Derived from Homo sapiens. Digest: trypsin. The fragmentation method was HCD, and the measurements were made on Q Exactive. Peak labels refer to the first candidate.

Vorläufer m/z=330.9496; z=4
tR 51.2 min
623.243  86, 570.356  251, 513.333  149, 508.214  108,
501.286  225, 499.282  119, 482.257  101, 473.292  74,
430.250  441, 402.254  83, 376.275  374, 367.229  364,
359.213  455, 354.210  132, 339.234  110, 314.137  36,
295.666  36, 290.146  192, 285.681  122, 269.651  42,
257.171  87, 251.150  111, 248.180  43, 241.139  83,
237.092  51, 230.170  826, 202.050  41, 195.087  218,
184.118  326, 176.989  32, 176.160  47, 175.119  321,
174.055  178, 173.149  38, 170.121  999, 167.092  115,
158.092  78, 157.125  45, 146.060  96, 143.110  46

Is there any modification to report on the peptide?
Yes, it has a TMT 6/10/11-plex tag on the N-terminus and a TMT 6/10/11-plex tag on K8.

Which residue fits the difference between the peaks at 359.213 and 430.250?
Delta = 71.037; match: alanine (A) (residue mass 71.037).

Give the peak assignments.
376.275  y1
513.333  y2
257.171  y2++
570.356  y3
285.681  y3++
354.210  y4++
359.213  b1
430.250  b2
501.286  b3
402.254  a2
473.292  a3
230.170  intact tag

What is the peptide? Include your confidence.
[TMT6plex]-EAALHGHK[TMT6plex] - firm

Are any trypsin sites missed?
Zero missed sites.

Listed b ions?
b1, b2 and b3.